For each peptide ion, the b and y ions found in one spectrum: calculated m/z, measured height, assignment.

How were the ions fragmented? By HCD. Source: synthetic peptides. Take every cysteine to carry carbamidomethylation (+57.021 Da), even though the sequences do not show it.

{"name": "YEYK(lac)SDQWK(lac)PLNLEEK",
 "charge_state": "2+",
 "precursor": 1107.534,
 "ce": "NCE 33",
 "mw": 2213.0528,
 "peak_list": {"842.462": [1.000, "y7"], "293.113": [0.351, "b2"], "1042.578": [0.205, "y8"], "632.325": [0.151, "y5"], "518.282": [0.118, "y4"], "276.155": [0.098, "y2"], "1558.775": [0.092, "y12"], "456.177": [0.086, "b3"], "405.198": [0.076, "y3"], "147.113": [0.071, "y1"], "1228.657": [0.056, "y9"], "656.293": [0.049, "b4"], "745.409": [0.039, "y6"], "1471.743": [0.032, "y11"], "1372.606": [0.021, "b9"], "1172.490": [0.020, "b8"], "1356.716": [0.019, "y10"], "743.325": [0.013, "b5"], "858.352": [0.013, "b6"]}}

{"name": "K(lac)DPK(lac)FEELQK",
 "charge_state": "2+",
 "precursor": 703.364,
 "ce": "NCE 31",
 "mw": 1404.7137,
 "peak_list": {"1090.578": [1.000, "y8"], "316.150": [0.963, "b2"], "545.793": [0.945, "y8++"], "147.113": [0.661, "y1"], "793.409": [0.433, "y6"], "646.341": [0.419, "y5"], "388.255": [0.127, "y3"], "413.203": [0.100, "b3"], "275.171": [0.100, "y2"], "760.388": [0.091, "b5"], "1131.557": [0.085, "b8"], "1259.615": [0.085, "b9"], "603.306": [0.074, "y9++"], "1205.605": [0.066, "y9"], "993.525": [0.062, "y7"], "613.319": [0.062, "b4"], "517.298": [0.039, "y4"], "889.430": [0.021, "b6"], "566.282": [0.021, "b8++"], "1018.473": [0.011, "b7"]}}

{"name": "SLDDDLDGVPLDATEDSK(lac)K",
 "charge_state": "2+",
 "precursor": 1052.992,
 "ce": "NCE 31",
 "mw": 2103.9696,
 "peak_list": {"1175.579": [1.000, "y10"], "546.204": [0.104, "b5"], "930.405": [0.090, "b9"], "201.123": [0.090, "b2"], "1446.696": [0.088, "y13"], "779.378": [0.067, "y6"], "147.113": [0.067, "y1"], "1331.669": [0.065, "y12"], "965.442": [0.065, "y8"], "850.415": [0.063, "y7"], "831.337": [0.062, "b8"], "659.288": [0.062, "b6"], "774.315": [0.048, "b7"], "434.261": [0.044, "y3"], "431.177": [0.042, "b4"], "347.229": [0.038, "y2"], "316.150": [0.038, "b3"], "1274.647": [0.038, "y11"], "678.330": [0.035, "y5"], "549.288": [0.033, "y4"], "1027.458": [0.019, "b10"], "780.394": [0.015, "y14++"], "1674.807": [0.008, "y15"], "1326.606": [0.006, "b13"], "1559.780": [0.006, "y14"], "1078.526": [0.006, "y9"], "895.421": [0.002, "y16++"], "1140.542": [0.001, "b11"]}}

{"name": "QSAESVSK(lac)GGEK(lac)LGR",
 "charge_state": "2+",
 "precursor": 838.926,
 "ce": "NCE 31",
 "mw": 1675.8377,
 "peak_list": {"788.426": [1.000, "y7"], "1075.574": [0.890, "y9"], "1261.675": [0.417, "y11"], "988.542": [0.388, "y8"], "232.140": [0.322, "y2"], "216.098": [0.287, "b2"], "731.405": [0.263, "y6"], "345.224": [0.248, "y3"], "287.135": [0.213, "b3"], "175.119": [0.207, "y1"], "1174.643": [0.200, "y10"], "1390.717": [0.187, "y12"], "416.178": [0.150, "b4"], "545.341": [0.125, "y4"], "1461.754": [0.098, "y13"], "674.383": [0.097, "y5"], "503.210": [0.059, "b5"], "494.775": [0.040, "y8++"], "538.291": [0.035, "y9++"], "889.426": [0.026, "b8"], "1548.786": [0.024, "y14"], "689.310": [0.023, "b7"], "587.825": [0.011, "y10++"], "1332.628": [0.009, "b12"], "445.217": [0.008, "b8++"], "1445.712": [0.003, "b13"]}}

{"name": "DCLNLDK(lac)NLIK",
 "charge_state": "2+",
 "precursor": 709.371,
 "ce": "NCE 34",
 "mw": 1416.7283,
 "peak_list": {"1029.594": [1.000, "y8"], "802.467": [0.718, "y6"], "915.551": [0.550, "y7"], "1142.678": [0.511, "y9"], "687.440": [0.489, "y5"], "147.113": [0.301, "y1"], "487.324": [0.252, "y4"], "260.197": [0.198, "y2"], "373.281": [0.137, "y3"]}}

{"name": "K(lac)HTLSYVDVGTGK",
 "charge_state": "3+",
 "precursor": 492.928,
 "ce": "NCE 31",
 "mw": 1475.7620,
 "peak_list": {"576.299": [1.000, "y6"], "362.203": [0.582, "y4"], "461.272": [0.410, "y5"], "639.346": [0.350, "b5"], "675.367": [0.329, "y7"], "338.182": [0.311, "b2"], "338.187": [0.311, "y7++"], "802.409": [0.297, "b6"], "204.134": [0.260, "y2"], "439.230": [0.132, "b3"], "558.290": [0.115, "b9++"], "552.314": [0.110, "b4"], "305.182": [0.108, "y3"], "147.113": [0.102, "y1"], "1016.505": [0.082, "b8"], "320.177": [0.058, "b5++"], "901.478": [0.056, "b7"], "838.430": [0.045, "y8"], "231.140": [0.020, "y5++"], "638.830": [0.016, "y12++"], "508.756": [0.011, "b8++"], "401.708": [0.009, "b6++"], "925.463": [0.007, "y9"], "419.719": [0.007, "y8++"], "288.653": [0.007, "y6++"], "220.119": [0.004, "b3++"], "1115.573": [0.004, "b9"], "637.325": [0.002, "b11++"], "1139.594": [0.002, "y11"], "169.595": [0.001, "b2++"]}}

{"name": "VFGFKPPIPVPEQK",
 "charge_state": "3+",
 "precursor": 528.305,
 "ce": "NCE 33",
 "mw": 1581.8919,
 "peak_list": {"501.267": [1.000, "y4"], "697.388": [0.471, "y6"], "1004.578": [0.383, "y9"], "247.144": [0.203, "b2"], "387.221": [0.167, "b7++"], "275.171": [0.167, "y2"], "502.792": [0.136, "y9++"], "676.382": [0.108, "b6"], "886.519": [0.091, "b8"], "304.166": [0.078, "b3"], "338.694": [0.070, "b6++"], "349.198": [0.069, "y6++"], "907.525": [0.061, "y8"], "600.335": [0.061, "y5"], "147.113": [0.047, "y1"], "251.137": [0.031, "y4++"], "451.234": [0.026, "b4"], "579.329": [0.026, "b5"], "773.434": [0.025, "b7"], "983.571": [0.024, "b9"], "404.214": [0.023, "y3"], "492.289": [0.021, "b9++"]}}

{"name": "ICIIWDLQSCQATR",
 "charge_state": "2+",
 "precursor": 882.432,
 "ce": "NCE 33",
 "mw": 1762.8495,
 "peak_list": {"1264.574": [1.000, "y10"], "274.122": [0.935, "b2"], "387.206": [0.540, "b3"], "1078.495": [0.510, "y9"], "1377.658": [0.408, "y11"], "963.468": [0.392, "y8"], "722.325": [0.278, "y6"], "1490.742": [0.199, "y12"], "175.119": [0.186, "y1"], "850.384": [0.184, "y7"], "347.204": [0.072, "y3"], "635.293": [0.063, "y5"], "475.262": [0.045, "y4"], "276.167": [0.037, "y2"]}}

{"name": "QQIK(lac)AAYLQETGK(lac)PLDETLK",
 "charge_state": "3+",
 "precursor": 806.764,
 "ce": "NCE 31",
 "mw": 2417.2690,
 "peak_list": {"815.451": [1.000, "y7"], "1072.589": [0.220, "y9"], "712.399": [0.213, "b6"], "875.462": [0.208, "b7"], "1173.636": [0.146, "y10"], "408.229": [0.141, "y7++"], "605.314": [0.139, "y5"], "147.113": [0.121, "y1"], "490.287": [0.121, "y4"], "641.362": [0.113, "b5"], "370.208": [0.093, "b3"], "257.124": [0.092, "b2"], "1302.679": [0.087, "y11"], "1015.567": [0.084, "y8"], "361.245": [0.083, "y3"], "260.197": [0.061, "y2"], "988.546": [0.061, "b8"], "570.325": [0.051, "b4"], "718.398": [0.044, "y6"], "438.235": [0.042, "b7++"], "356.703": [0.040, "b6++"], "508.287": [0.035, "y8++"], "494.777": [0.035, "b8++"], "1403.717": [0.025, "b12"], "321.184": [0.021, "b5++"], "587.322": [0.016, "y10++"], "1116.605": [0.016, "b9"], "1245.647": [0.013, "b10"], "1430.737": [0.011, "y12"], "772.414": [0.009, "y13++"], "715.872": [0.008, "y12++"], "802.420": [0.007, "b13++"], "1543.821": [0.006, "y13"], "558.806": [0.006, "b9++"], "285.666": [0.005, "b4++"], "907.488": [0.005, "b15++"], "651.843": [0.003, "y11++"], "536.798": [0.002, "y9++"], "1081.583": [0.002, "y18++"], "1706.885": [0.002, "y14"], "1603.833": [0.001, "b13"], "1346.695": [0.001, "b11"]}}

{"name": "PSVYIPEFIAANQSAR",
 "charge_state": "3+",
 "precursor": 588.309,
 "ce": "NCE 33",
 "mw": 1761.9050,
 "peak_list": {"717.364": [1.000, "y7"], "646.327": [0.531, "y6"], "560.308": [0.395, "b5"], "575.290": [0.298, "y5"], "447.224": [0.278, "b4"], "175.119": [0.253, "y1"], "786.403": [0.241, "b7"], "830.448": [0.233, "y8"], "933.472": [0.203, "b8"], "284.160": [0.136, "b3"], "977.516": [0.136, "y9"], "461.247": [0.119, "y4"], "333.188": [0.097, "y3"], "185.092": [0.047, "b2"], "1106.559": [0.036, "y10"], "833.433": [0.030, "y15++"], "246.156": [0.028, "y2"]}}

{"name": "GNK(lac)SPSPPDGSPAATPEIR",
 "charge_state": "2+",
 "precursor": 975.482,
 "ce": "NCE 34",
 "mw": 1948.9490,
 "peak_list": {"654.333": [1.000, "y13++"], "372.188": [0.965, "b3"], "514.298": [0.621, "y4"], "1307.659": [0.562, "y13"], "854.473": [0.542, "y8"], "998.527": [0.419, "y10"], "288.203": [0.364, "y2"], "459.220": [0.334, "b4"], "1491.744": [0.292, "y15"], "1210.606": [0.249, "y12"], "175.119": [0.245, "y1"], "615.346": [0.210, "y5"], "1113.553": [0.180, "y11"], "941.505": [0.126, "y9"], "1394.691": [0.095, "y14"], "172.072": [0.072, "b2"]}}

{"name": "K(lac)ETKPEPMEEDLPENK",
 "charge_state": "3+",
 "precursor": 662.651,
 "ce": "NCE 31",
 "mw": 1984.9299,
 "peak_list": {"487.251": [1.000, "y4"], "441.732": [0.387, "b7++"], "785.404": [0.369, "b6"], "973.447": [0.313, "y8"], "330.166": [0.288, "b2"], "261.156": [0.281, "y2"], "600.335": [0.271, "y5"], "844.405": [0.243, "y7"], "715.362": [0.237, "y6"], "601.274": [0.193, "y10++"], "147.113": [0.141, "y1"], "431.214": [0.120, "b3"], "507.252": [0.108, "b8++"], "1104.488": [0.106, "y9"], "244.129": [0.090, "y4++"], "693.808": [0.087, "b11++"], "1201.541": [0.086, "y10"], "571.774": [0.082, "b9++"], "1013.497": [0.058, "b8"], "828.893": [0.057, "y14++"], "1499.693": [0.055, "b12"], "1142.540": [0.048, "b9"], "636.295": [0.046, "b10++"], "714.322": [0.044, "y12++"], "1427.636": [0.043, "y12"], "393.206": [0.039, "b6++"], "656.361": [0.033, "b5"], "559.309": [0.027, "b4"], "1386.609": [0.026, "b11"], "750.350": [0.022, "b12++"], "300.671": [0.016, "y5++"], "778.369": [0.014, "y13++"], "328.684": [0.013, "b5++"], "1330.583": [0.008, "y11"], "1271.582": [0.006, "b10"], "131.081": [0.005, "y2++"], "552.747": [0.003, "y9++"], "920.419": [0.003, "b15++"], "893.414": [0.002, "y15++"], "798.877": [0.001, "b13++"]}}

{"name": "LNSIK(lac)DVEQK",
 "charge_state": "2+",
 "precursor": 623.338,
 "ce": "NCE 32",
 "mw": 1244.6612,
 "peak_list": {"818.425": [1.000, "y6"], "228.134": [0.907, "b2"], "147.113": [0.706, "y1"], "618.309": [0.595, "y5"], "1018.542": [0.584, "y8"], "931.509": [0.472, "y7"], "315.166": [0.414, "b3"], "503.282": [0.316, "y4"], "1132.584": [0.239, "y9"], "275.171": [0.237, "y2"], "404.214": [0.224, "y3"], "409.716": [0.096, "y6++"], "566.796": [0.065, "y9++"], "466.258": [0.058, "y7++"], "428.250": [0.047, "b4"], "509.774": [0.040, "y8++"], "628.366": [0.035, "b5"], "743.393": [0.028, "b6"], "971.504": [0.023, "b8"], "1099.563": [0.010, "b9"]}}

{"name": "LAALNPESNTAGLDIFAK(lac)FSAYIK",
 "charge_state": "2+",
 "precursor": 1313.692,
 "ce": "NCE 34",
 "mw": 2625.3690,
 "peak_list": {"256.166": [1.000, "b3"], "185.128": [0.983, "b2"], "581.329": [0.403, "y5"], "728.398": [0.356, "y6"], "260.197": [0.299, "y2"], "928.514": [0.289, "y7"], "1146.619": [0.261, "y9"], "147.113": [0.241, "y1"], "999.551": [0.204, "y8"], "423.260": [0.149, "y3"]}}